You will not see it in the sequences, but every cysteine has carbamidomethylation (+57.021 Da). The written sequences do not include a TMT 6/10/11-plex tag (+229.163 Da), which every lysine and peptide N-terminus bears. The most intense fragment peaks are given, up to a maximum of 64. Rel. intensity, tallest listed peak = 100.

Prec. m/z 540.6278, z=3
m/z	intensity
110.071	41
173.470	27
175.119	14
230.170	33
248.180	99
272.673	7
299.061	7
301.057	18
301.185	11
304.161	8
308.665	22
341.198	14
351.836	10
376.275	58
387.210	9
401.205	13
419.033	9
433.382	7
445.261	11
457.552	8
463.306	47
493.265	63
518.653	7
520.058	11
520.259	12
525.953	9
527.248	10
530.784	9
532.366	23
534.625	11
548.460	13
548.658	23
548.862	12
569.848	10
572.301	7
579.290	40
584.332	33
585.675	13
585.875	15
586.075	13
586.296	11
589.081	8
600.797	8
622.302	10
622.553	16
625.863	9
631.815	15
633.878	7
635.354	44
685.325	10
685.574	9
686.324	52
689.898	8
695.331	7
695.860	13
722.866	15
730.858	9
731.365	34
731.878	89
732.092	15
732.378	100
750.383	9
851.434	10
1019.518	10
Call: SGARPATN(+0.98)GDSK
Confidence: near certain, 99%
Close rivals: none
Calculated monoisotopic mass: 1618.8680 Da
Mass error: -4.0 ppm
Matched intensity: 37%
Bonds covered: 7 of 11
Measured neutral mass: 1618.862 Da
Residues the ladder does not order: S1-A3, P5-A6, G9-D10
Matched peaks:
  230.170 tag ion
  301.185 b4++
  341.198 b5-NH3++
  376.275 y1
  445.261 b3
  463.306 y2
  493.265 b8++
  534.625 precursor-H2O+++
  579.290 b10++
  584.332 b4-NH3
  635.354 y4
  732.378 y5-H2O
  750.383 y5
  851.434 y6
  1019.518 y8

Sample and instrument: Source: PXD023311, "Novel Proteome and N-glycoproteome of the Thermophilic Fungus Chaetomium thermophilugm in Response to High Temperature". Origin (species): Thermochaetoides thermophila. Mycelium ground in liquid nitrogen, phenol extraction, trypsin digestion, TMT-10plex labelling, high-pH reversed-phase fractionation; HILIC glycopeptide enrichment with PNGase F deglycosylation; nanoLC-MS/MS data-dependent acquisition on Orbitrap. Sample details: strain: CGMCC 3.17990; material: mycelium; medium: CCM medium; time: 3 days growth; temperature: 30, 50 and 55 °C mixed in one TMT set; fraction: 11. Peptides were produced with trypsin as the protease. For these measurements the instrument was Q Exactive Plus and fragmentation was done by HCD.